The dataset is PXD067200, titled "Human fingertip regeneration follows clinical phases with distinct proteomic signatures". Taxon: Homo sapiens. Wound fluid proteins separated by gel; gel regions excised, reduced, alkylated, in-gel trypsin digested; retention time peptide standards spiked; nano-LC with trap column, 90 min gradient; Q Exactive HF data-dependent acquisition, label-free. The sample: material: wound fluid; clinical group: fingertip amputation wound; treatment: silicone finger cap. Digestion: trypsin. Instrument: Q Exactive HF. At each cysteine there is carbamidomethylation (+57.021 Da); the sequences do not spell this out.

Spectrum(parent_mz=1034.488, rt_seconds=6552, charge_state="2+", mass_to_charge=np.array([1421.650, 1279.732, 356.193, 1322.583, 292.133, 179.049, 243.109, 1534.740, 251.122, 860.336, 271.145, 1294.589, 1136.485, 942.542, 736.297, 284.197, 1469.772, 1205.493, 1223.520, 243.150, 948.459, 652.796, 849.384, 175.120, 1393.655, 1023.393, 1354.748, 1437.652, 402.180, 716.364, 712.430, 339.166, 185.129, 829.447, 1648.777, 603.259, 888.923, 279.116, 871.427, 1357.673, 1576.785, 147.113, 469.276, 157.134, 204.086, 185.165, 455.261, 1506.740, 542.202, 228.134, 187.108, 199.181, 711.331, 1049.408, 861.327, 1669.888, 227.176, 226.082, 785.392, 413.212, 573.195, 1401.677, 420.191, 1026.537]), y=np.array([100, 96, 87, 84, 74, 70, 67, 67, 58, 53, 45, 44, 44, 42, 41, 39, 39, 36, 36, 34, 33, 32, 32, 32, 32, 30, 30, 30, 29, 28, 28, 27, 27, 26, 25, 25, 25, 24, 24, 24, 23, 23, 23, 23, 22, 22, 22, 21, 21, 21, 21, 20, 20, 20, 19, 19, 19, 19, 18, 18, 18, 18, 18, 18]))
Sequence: RMPCAEDYLSVVLNQLC
Probability: 99%
Modifications: only the fixed ones | Calculated mass: 2066.9588 Da | Bond coverage: 10 of 16 | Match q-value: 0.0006 | Protein match: Albumin (ALB, P02768) | Observed mass: 2066.961 Da | Specificity: one end was not made by the enzyme
Assigned peaks: [(179.049, "y1"), (292.133, "y2"), (356.193, "internal-LNQ"), (402.180, "y3-H2O"), (420.191, "y3"), (455.261, "internal-VLNQ"), (469.276, "internal-LNQL"), (573.195, "internal-PCAED"), (603.259, "b10-H2O(2+)"), (652.796, "b11-H2O(2+)"), (711.331, "b12(2+)"), (860.336, "b7"), (888.923, "b15(2+)"), (1023.393, "b8"), (1136.485, "b9"), (1223.520, "b10"), (1294.589, "a11"), (1322.583, "b11"), (1393.655, "a12"), (1421.650, "b12"), (1506.740, "a13"), (1534.740, "b13"), (1648.777, "b14")]